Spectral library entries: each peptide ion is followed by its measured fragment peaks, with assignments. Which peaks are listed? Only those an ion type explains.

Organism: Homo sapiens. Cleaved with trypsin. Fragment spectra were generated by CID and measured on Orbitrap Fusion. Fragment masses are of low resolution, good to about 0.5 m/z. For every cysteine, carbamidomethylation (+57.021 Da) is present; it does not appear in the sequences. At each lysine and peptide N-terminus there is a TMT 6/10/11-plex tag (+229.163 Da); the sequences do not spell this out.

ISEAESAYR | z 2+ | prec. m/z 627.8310
315.36 = 1797 a1
321.17 = 1835 y2-NH3
343.31 = 2837 b1
430.35 = 930 b2
478.22 = 401 y4-H2O
479.24 = 425 y4-NH3
496.26 = 8315 y4
497.20 = 1025 y4 iso1
531.38 = 1032 a3
541.40 = 624 b3-H2O
559.35 = 5098 b3
560.51 = 668 b3 iso1
602.37 = 606 a4
619.00 = 5972 prec-H2O 2+
630.29 = 511 b4
696.66 = 5801 y6
731.38 = 1091 a5
759.33 = 8623 b5
760.45 = 1420 b5 iso1
825.25 = 1177 y7
828.31 = 1313 b6-H2O
846.55 = 3091 b6
899.34 = 2333 b7-H2O
912.42 = 10000 y8
917.30 = 5479 b7
1052.62 = 757 a8
Confidence: near certain

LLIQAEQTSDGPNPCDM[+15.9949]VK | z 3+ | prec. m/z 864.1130
342.99 = 1466 b1
376.37 = 7136 y1
475.38 = 1607 y2
569.42 = 1976 b3
622.42 = 1937 y3
631.83 = 4982 y9 2+
684.49 = 10000 b11-H2O 2+
689.76 = 4399 y10 2+
697.49 = 2980 b4
733.20 = 4344 y11 2+
737.32 = 2276 y4
768.47 = 2269 b5
769.59 = 1317 b5 iso1
789.80 = 1467 b13-H2O 2+
897.41 = 3737 y5 or b6
994.29 = 8520 y6
1025.37 = 3671 b7
1026.41 = 2133 b7 iso1
1049.36 = 1357 b17-H2O 2+
1126.37 = 2974 b8
1127.39 = 1603 b8 iso1
1213.47 = 1615 b9
1328.59 = 3227 b10
1329.57 = 2683 b10 iso1
1385.61 = 2887 b11
1386.60 = 2618 b11 iso1
Confidence: near certain

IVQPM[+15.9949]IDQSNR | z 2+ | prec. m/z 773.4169
315.40 = 1457 a1
343.40 = 3913 b1
442.50 = 3644 b2
486.38 = 1335 y4-H2O
504.43 = 10000 y4
505.38 = 1360 y4 iso1
570.49 = 7937 b3
571.54 = 694 b3 iso1
764.63 = 1821 prec-H2O 2+
976.39 = 4750 y8
1042.67 = 7027 b7
1203.69 = 3189 y10
Confidence: near certain

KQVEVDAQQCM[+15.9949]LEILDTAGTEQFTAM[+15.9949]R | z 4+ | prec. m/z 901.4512
494.29 = 1553 y4
579.66 = 1268 b6 2+
615.08 = 1437 b7 2+ or y11 2+
641.41 = 2019 y5
679.01 = 10000 b8 2+
743.21 = 4182 b9 2+
769.56 = 2827 y6
999.46 = 2468 y8
1056.22 = 5332 y9
1057.25 = 2358 y9 iso1
1074.15 = 7793 b14 2+
1187.97 = 1665 y20 2+ or b16 2+
Confidence: near certain